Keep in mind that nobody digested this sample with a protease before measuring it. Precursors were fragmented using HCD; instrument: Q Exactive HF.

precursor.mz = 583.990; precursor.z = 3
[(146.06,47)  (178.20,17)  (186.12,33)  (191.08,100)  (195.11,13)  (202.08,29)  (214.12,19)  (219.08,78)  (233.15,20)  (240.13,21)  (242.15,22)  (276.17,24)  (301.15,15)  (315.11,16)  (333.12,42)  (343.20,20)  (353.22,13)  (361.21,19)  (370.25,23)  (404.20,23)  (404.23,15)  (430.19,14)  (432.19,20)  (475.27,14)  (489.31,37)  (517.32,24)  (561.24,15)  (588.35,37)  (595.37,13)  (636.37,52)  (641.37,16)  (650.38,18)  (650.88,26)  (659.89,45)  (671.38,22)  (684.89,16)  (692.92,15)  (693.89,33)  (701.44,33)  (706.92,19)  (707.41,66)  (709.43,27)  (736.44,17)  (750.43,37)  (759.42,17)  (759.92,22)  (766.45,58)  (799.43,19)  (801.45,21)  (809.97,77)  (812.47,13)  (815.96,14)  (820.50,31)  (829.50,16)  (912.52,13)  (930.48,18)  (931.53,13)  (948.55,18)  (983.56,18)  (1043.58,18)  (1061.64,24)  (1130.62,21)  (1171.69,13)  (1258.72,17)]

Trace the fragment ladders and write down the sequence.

At charge 3+, a precursor m/z of 583.990 gives a neutral mass of 1748.948 Da.

Reading from the C-terminal end, the y series starts at water plus a proton (19.018):
y2 233.15: +214.13 = possibly L/I + T (order not shown)
y3 361.21: +128.06 = Q
y4 489.31: +128.10 = K
y5 636.37: +147.06 = F
y6 707.41: +71.04 = A
y7 820.50: +113.09 = L/I
y8 948.55: +128.05 = Q
y9 1061.64: +113.09 = L/I
MH+ exceeds the last y ion by 688.32, corresponding to residues not identified by this step

b series read N-terminus first; origin at a proton (1.007):
b2 219.08: +218.07 = possibly A + M(+15.99), or M + S (order not shown)
b3 333.12: +114.04 = N
b4 432.19: +99.07 = V
b5 561.24: +129.05 = E
b(n) 930.48: +369.24 = residues not identified by this step

Given the precursor mass, the b ion at 561.24 and the y ion at 1061.64 break bonds that are 128.08 apart: K

From these steps alone: [218.07 Da]NVEKLQLAFKQ[214.13 Da]. Any L could be I.

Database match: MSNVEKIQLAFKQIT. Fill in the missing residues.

MS accounts for the 218.07 gap (calc. 218.073).
IT accounts for the 214.13 gap (calc. 214.132).
Whole peptide: calculated 1748.949 Da, measured 1748.948.

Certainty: almost certain, 99%
Peak labels: 186.12: internal-NV-28, 191.08: a2, 202.08: internal-SN, 214.12: internal-NV, 219.08: b2, 233.15: y2, 242.15: internal-IQ, 276.17: internal-FK, 301.15: internal-SNV, 315.11: b3-18, 333.12: b3, 343.20: y3-18, 361.21: y3, 370.25: internal-KIQ, 404.20: a4, 404.23: internal-FKQ, 430.19: internal-SNVE, 432.19: b4, 475.27: internal-AFKQ, 489.31: y4, 517.32: internal-FKQI, 561.24: b5, 595.37: y10(2+), 636.37: y5, 650.88: y11-18(2+), 659.89: y11(2+), 707.41: y6, 709.43: y12(2+), 759.42: b13(2+), 759.92: b13(2+) 13C, 766.45: y13(2+), 801.45: y14-17(2+), 809.97: y14(2+), 815.96: b14(2+), 820.50: y7, 930.48: b8, 931.53: y8-17, 948.55: y8, 1061.64: y9